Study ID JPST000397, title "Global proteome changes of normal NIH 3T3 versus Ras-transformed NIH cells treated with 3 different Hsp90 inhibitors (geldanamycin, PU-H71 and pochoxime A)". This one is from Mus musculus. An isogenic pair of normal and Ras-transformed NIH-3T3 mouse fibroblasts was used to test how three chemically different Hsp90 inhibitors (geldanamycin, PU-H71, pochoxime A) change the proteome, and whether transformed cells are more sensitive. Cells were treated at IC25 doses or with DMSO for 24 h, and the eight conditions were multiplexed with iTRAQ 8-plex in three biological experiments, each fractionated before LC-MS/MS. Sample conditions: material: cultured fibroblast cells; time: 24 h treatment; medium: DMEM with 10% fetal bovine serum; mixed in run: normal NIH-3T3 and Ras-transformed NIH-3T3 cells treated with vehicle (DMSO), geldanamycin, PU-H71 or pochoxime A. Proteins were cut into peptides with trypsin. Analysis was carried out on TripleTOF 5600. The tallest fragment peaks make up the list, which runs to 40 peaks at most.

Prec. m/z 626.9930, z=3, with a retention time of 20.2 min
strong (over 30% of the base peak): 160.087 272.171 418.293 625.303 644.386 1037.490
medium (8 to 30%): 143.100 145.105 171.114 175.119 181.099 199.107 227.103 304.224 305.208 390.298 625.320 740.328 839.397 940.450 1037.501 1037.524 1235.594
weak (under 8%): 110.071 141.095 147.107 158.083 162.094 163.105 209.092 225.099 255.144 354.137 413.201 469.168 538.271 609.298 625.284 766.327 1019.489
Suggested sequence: [iTRAQ8plex]-IPEPTPTVDSHEPR [firm, 99%]
Mods: an iTRAQ 8-plex tag on the N-terminus | Calculated monoisotopic mass: 1877.9790 Da | Mass error: -11.6 ppm | Intensity explained: 68% | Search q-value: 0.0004 | Neutral mass: 1877.957 Da | Residues whose order the peaks leave open: P2-E3, P4-T5, H11-E12
What each peak is: 110.071 is Imm-H, 171.114 is int(PT-CO), 175.119 is y1, 199.107 is int(PT), 209.092 is int(PE-H2O), 225.099 is int(SH), 227.103 is int(PE), 255.144 is y2-NH3, 272.171 is y2, 354.137 is int(SHE), 390.298 is a1, 413.201 is int(PTVD), 418.293 is b1, 469.168 is int(DSHE), 538.271 is y4, 609.298 is y11-H2O²⁺, 625.303 is y5, 644.386 is b3, 740.328 is y6, 839.397 is y7, 940.450 is y8, 1019.489 is y9-H2O, 1037.501 is y9, 1235.594 is y11